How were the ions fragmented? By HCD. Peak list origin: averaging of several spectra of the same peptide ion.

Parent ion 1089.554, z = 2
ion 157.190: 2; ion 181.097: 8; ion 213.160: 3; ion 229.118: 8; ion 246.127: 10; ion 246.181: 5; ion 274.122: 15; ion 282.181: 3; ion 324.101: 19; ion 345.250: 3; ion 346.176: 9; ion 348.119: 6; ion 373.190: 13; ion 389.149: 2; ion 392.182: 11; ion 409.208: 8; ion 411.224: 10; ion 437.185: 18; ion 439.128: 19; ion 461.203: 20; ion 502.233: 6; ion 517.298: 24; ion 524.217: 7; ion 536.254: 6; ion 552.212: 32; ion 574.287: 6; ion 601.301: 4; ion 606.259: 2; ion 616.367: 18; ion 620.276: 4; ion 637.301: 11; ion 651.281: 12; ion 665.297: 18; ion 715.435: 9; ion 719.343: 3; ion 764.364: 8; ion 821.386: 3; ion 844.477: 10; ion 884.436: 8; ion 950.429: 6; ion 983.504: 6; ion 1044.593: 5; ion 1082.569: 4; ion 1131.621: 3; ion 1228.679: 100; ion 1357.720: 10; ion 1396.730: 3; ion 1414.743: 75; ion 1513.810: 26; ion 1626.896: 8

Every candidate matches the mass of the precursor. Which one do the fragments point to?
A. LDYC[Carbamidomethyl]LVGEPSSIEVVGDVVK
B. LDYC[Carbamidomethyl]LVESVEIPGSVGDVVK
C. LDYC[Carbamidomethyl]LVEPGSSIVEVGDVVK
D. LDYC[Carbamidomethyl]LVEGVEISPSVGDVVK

A; LDYC[Carbamidomethyl]LVGEPSSIEVVGDVVK.

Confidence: 99%
Ion assignments: 246.181 -> y2+, 345.250 -> y3+, 517.298 -> y5+, 616.367 -> y6+, 715.435 -> y7+, 844.477 -> y8+, 1044.593 -> y10+, 1131.621 -> y11+, 1228.679 -> y12+, 1357.720 -> y13+, 1414.743 -> y14+, 1513.810 -> y15+, 1626.896 -> y16+, 229.118 -> b2+, 392.182 -> b3+, 552.212 -> b4+, 665.297 -> b5+, 764.364 -> b6+, 821.386 -> b7+, 950.429 -> b8+, 1396.730 -> y14-H2O+, 524.217 -> a4+, 637.301 -> a5+, 213.160 -> int. LV, 246.127 -> int. C[Carbamidomethyl]L-CO, 274.122 -> int. C[Carbamidomethyl]L, 324.101 -> int. YC[Carbamidomethyl], 373.190 -> int. C[Carbamidomethyl]LV, 437.185 -> int. YC[Carbamidomethyl]L, 439.128 -> int. DYC[Carbamidomethyl], 536.254 -> int. YC[Carbamidomethyl]LV